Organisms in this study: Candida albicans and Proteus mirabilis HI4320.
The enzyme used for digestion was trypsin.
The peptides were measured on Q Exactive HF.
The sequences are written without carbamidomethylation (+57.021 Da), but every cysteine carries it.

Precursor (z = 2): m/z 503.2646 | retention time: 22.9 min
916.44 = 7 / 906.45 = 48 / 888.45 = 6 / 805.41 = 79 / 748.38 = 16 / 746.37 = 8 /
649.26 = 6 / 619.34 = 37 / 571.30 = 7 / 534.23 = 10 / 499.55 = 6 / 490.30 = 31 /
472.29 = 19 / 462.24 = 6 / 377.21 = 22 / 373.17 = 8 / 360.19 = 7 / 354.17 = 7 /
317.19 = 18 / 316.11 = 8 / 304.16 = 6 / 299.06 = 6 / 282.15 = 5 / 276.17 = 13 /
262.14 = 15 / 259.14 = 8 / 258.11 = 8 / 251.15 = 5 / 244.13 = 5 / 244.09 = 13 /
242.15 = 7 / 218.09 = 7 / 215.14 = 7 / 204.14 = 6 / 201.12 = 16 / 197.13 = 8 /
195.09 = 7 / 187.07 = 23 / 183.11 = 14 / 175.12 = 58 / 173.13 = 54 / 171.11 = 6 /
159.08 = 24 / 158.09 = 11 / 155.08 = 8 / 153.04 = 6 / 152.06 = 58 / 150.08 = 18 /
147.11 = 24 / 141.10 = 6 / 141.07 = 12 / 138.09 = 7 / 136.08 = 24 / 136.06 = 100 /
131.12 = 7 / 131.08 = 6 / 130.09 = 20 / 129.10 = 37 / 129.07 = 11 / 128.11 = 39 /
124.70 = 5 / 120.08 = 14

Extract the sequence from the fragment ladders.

Neutral mass 1004.515 Da (precursor m/z 503.2646, 2+).

Stepping through the y ions from the C-terminus, beginning from water plus a proton (19.018):
y1 175.12: +156.10 = R
y2 276.17: +101.05 = T
y3 377.21: +101.04 = T
y4 490.30: +113.09 = L/I
y5 619.34: +129.04 = E
y6 748.38: +129.04 = E
y7 805.41: +57.03 = G
y8 906.45: +101.04 = T
From the last y ion to the intact peptide (MH+): 99.07 = V

For the matched peptide, VTGEELTTR, the calculated mass is 1004.514 Da. The mass differences alone cannot distinguish L from I.

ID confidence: 99%
Annotated peaks:
- y7+, 805.41
- y1+, 175.12
- a2+, 173.13
- y8+, 906.45
- y5+, 619.34
- y4+, 490.30
- internal-TG, 159.08
- internal-GE, 187.07
- y3+, 377.21
- y4-H2O+, 472.29
- y6+, 748.38
- b2+, 201.12
- b2-H2O+, 183.11
- y2+, 276.17
- internal-TG-H2O, 141.07
- y1-NH3+, 158.09
- internal-LT-H2O, 197.13
- y2-NH3+, 259.14
- internal-GEE, 316.11
- internal-LT, 215.14
- y3-NH3+, 360.19
- internal-TG-CO, 131.08
- y8-H2O+, 888.45